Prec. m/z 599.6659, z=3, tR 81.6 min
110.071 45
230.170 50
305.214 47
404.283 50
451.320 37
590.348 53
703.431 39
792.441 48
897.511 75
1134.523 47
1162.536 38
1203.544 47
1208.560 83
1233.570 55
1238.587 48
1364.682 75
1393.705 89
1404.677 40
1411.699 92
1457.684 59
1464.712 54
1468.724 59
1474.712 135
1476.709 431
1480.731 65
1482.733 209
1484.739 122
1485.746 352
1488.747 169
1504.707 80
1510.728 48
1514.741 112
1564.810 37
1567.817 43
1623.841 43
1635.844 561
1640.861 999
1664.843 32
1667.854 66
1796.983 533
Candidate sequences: not identified

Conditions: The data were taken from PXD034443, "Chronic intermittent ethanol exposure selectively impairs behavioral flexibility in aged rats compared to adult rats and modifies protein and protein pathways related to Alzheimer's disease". Species of origin: Rattus norvegicus. Recorded for this sample: material: hippocampus; time: young adult (8 weeks old at start); tmt mix: ethanol gavage and water gavage rats; fraction: 13. The digest was prepared with trypsin. Analysis was carried out on Q Exactive HF.